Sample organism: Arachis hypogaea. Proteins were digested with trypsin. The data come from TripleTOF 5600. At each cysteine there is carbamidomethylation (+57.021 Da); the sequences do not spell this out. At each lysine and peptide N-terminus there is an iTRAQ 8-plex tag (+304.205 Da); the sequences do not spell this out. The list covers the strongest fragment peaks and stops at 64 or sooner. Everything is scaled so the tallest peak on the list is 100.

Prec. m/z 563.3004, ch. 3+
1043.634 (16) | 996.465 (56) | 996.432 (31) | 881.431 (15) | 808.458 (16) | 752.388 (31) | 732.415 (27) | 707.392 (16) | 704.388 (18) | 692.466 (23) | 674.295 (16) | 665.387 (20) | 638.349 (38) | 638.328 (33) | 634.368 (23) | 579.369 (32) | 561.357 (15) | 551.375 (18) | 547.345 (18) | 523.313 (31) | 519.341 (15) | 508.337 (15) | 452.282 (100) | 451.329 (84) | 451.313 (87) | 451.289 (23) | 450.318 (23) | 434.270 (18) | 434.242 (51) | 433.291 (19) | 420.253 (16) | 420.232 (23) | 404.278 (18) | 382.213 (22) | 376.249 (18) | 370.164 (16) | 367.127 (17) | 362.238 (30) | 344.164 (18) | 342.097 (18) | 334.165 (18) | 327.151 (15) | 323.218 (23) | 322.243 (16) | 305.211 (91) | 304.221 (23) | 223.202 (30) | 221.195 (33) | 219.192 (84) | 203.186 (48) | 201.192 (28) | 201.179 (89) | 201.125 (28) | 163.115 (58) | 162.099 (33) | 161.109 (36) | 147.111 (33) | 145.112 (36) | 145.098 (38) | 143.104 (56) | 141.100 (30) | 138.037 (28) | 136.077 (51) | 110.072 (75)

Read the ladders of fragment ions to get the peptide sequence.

Precursor: m/z 563.3004; charge: 3+; neutral mass: 1686.879 Da.

y series read C-terminus first; origin at water plus a proton (19.018):
y1 451.313: +432.295 = K(+304.21)
y2 579.369: +128.056 = Q
y3 692.466: +113.097 = L/I
What is left from the last y ion to MH+: 995.42 = an open gap

Here is the b series, read from the N-terminus and starting from a proton (1.007):
b1 452.282: +451.275 = F with the terminal +304.21
b2 523.313: +71.031 = A
b3 638.349: +115.036 = D
b4 752.388: +114.039 = N
b5 881.431: +129.043 = E
b6 996.465: +115.034 = D
Difference between MH+ less water and the last b ion: 673.41 = an open gap

For the matched peptide, FADNEDLQK, the calculated mass is 1686.904 Da. The mass differences alone cannot distinguish L from I.

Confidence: 99%
Identified fragments:
intact tag	305.211
y1	451.313
b1	452.282
b2	523.313
y2	579.369
b3	638.349
y3	692.466
b4	752.388
b5	881.431
b6	996.465